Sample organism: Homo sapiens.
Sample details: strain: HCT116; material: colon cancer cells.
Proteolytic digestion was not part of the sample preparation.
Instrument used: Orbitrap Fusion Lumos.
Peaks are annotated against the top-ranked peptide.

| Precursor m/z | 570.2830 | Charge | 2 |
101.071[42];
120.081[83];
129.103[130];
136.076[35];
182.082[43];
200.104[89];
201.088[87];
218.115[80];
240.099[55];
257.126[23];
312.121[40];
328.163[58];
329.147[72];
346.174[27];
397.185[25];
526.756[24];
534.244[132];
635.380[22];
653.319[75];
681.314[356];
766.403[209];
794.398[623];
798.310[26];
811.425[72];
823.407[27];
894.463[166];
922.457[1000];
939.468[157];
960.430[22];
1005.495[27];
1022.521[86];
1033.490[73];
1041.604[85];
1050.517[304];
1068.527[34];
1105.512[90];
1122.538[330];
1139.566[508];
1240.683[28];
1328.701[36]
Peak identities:
  101.07 imm. Q
  120.08 imm. F
  200.10 y2-H2O
  201.09 y2-NH3
  218.12 y2
  257.13 int(QQ)
  328.16 y3-H2O
  329.15 y3-NH3
  346.17 y3
  397.19 b3
  534.24 b4
  653.32 a5
  681.31 b5
  766.40 a6
  794.40 b6
  894.46 a7
  922.46 b7
  1022.52 a8
  1033.49 b8-NH3
  1050.52 b8
  1139.57 p
Top candidate: (-17.03)-QERHFLQQA
How sure: 0.99
Mods: cyclisation to pyroglutamate on the N-terminus; Chemical formula: C50H74N16O15; Precursor error: -0.4 ppm; Bond coverage: 6 of 8; Protein's organism: Homo sapiens